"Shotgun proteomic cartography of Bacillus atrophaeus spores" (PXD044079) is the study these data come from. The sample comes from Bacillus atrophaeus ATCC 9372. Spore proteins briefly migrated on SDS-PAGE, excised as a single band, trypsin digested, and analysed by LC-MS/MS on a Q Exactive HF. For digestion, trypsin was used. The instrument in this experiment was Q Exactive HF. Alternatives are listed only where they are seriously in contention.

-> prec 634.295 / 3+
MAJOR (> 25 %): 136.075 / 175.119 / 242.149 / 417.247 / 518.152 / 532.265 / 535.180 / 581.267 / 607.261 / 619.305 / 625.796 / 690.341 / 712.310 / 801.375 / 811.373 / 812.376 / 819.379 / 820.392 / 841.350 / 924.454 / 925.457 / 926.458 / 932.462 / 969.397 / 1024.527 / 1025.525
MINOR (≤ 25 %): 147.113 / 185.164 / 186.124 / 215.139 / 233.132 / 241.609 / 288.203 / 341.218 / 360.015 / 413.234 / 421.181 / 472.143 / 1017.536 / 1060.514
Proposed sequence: HTDINMEQLEASDELR
Confidence in the match: 99%
Runners-up: none in contention
Modified residues: none; Molecular formula: C77H125N23O31S; Calculated mass: 1899.8633 Da; Share of listed intensity explained: 46%; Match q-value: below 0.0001; Neutral mass: 1899.863 Da; Order taken from the database: H1-N5
Peak labels: 175.119 = y1, 242.149 = internal QL, 288.203 = y2, 417.247 = y3, 421.181 = b7 2+, 532.265 = y4, 581.267 = b5, 619.305 = y5, 690.341 = y6, 712.310 = b6, 801.375 = y7-H2O, 819.379 = y7, 841.350 = b7, 932.462 = y8, 969.397 = b8, 1060.514 = y9